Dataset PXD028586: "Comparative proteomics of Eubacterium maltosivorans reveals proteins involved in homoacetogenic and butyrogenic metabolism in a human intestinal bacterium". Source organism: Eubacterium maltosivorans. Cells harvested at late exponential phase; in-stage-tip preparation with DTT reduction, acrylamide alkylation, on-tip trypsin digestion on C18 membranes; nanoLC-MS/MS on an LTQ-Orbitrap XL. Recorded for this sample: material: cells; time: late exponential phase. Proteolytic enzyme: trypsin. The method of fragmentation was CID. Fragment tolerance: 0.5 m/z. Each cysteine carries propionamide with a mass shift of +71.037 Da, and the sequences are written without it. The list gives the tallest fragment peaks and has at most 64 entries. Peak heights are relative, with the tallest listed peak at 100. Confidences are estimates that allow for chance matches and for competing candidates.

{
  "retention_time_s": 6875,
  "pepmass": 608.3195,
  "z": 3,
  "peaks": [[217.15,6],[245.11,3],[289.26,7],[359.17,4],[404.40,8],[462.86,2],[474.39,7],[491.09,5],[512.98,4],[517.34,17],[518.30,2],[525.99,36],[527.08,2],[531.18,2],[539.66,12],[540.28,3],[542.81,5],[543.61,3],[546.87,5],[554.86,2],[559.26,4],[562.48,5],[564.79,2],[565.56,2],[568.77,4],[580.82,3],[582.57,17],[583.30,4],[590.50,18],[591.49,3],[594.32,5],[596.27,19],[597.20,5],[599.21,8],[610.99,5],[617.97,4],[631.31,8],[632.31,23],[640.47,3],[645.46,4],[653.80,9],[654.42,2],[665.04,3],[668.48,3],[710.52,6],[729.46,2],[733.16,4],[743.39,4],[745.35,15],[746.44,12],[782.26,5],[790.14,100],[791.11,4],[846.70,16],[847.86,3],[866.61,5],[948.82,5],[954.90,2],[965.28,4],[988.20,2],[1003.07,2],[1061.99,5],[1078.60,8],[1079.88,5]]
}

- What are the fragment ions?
  790.14,y13++
632.31,y5
596.27,b10++
517.34,y4
846.70,y14++
745.35,y6
539.66,b9++
653.80,b11++
404.40,y3
1078.60,b9
289.26,y2
217.15,a2
710.52,b12++
562.48,y9++
359.17,b3
245.11,b2
668.48,y11++
518.30,y4 13C

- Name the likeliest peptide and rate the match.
  MINEVLHQIIDLDNR
P(correct): 99%

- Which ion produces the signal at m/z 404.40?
  m/z 404.40 is labelled y3, which refers to the last 3 residues (DNR), charge 1+.

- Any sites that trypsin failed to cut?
  Zero missed sites.